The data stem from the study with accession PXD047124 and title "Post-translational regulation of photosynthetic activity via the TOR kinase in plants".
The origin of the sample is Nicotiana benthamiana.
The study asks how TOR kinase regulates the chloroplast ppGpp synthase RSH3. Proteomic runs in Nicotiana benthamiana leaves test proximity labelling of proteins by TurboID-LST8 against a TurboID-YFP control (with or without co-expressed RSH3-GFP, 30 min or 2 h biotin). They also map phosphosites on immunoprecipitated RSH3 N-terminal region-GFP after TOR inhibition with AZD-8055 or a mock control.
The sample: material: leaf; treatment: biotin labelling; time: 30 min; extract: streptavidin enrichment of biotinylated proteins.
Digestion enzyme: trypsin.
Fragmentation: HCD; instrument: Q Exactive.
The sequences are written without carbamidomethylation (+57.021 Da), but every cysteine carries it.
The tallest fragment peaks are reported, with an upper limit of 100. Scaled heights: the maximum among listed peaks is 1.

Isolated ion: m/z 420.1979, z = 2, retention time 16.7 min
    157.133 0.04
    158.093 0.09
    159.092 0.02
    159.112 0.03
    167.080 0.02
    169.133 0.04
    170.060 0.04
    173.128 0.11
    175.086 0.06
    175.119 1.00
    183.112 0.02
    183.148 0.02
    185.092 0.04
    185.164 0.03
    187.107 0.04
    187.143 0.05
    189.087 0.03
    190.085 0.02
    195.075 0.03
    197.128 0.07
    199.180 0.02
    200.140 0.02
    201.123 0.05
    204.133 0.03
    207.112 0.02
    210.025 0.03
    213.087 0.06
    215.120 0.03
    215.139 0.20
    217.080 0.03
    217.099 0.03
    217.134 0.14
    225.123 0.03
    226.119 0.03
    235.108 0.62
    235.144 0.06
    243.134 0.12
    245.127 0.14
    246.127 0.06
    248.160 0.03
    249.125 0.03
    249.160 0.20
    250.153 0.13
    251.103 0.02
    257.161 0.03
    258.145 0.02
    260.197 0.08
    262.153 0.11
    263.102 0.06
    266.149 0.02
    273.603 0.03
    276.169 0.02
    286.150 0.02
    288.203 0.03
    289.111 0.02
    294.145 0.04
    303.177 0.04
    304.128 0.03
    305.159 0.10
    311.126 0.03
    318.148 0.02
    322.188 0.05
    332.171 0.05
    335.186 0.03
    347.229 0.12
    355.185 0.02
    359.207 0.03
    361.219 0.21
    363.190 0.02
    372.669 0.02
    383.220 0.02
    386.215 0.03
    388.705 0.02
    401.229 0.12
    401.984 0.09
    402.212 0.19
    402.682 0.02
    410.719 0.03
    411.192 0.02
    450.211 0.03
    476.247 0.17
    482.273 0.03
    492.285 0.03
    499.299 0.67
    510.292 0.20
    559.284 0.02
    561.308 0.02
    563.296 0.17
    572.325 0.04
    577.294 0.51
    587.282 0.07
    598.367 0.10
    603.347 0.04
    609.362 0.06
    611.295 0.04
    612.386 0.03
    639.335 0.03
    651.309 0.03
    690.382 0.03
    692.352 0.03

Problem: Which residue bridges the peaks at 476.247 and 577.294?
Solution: Measured gap 101.047 versus residue mass 101.048: a match to threonine (T).

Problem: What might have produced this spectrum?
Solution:
1) DFTDVSR 95%

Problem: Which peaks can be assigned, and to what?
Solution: 158.093 -> y1-NH3, 175.119 -> y1, 235.108 -> a2, 245.127 -> y2-NH3, 262.153 -> y2, 263.102 -> b2, 361.219 -> y3, 411.192 -> prec-H2O++, 476.247 -> y4, 559.284 -> y5-H2O, 577.294 -> y5